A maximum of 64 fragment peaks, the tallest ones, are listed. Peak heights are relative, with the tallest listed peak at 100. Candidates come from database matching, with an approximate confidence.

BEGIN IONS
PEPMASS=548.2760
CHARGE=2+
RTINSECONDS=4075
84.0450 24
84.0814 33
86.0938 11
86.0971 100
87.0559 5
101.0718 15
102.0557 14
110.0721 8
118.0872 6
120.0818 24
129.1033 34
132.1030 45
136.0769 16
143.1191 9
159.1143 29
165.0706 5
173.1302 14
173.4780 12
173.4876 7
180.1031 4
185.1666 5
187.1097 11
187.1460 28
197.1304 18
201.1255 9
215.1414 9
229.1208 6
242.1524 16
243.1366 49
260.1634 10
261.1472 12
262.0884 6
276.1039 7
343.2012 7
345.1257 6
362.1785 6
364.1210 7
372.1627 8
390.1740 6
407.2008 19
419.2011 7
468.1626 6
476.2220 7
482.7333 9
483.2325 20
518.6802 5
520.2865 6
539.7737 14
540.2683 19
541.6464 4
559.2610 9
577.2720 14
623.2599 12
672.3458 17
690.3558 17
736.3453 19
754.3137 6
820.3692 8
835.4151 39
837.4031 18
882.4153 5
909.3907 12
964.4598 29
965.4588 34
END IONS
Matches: {"M(ox)LESVMKEI": 0.95}
Molecular formula: C46H82N10O16S2
Theoretical neutral mass: 1094.5352 Da
Matched intensity: 45%
Bond coverage: 4 of 8
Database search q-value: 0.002
Protein: 3-hydroxy-3-methylglutaryl-CoA lyase, cytoplasmic (HMGCLL1, Q8TB92)
Protein positions: 262-270
Observed mass: 1094.537 Da
Order taken from the database: M1-E3, S4-V5, M6-K7
What each peak is: 86.0971 = imm(L/I); 243.1366 = y2-H2O; 132.1030 = y1; 835.4151 = b7; 965.4588 = b8+i; 84.0814 = imm(K-NH3); 964.4598 = b8; 84.0450 = imm(E-H2O); 197.1304 = b2-CH4SO; 539.7737 = prec-NH3(2+); 102.0557 = imm(E); 261.1472 = y2; 482.7333 = b8(2+); 372.1627 = b3-H2O; 362.1785 = a3; 520.2865 = y4; 390.1740 = b3

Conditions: Organism(s): Homo sapiens. Sample details: run type: fraction series; strain: SK-N-MC expressing HLA-A*02:01; material: cells; health: Ewing sarcoma; treatment: interferon gamma; dose: 100 IU/mL; time: 24 h; extract: HLA class I peptides (bb7.2 immunoprecipitation); fraction: 9. Enzyme: none (no digestion step). The instrument in this experiment was Orbitrap Fusion; ions were fragmented by HCD.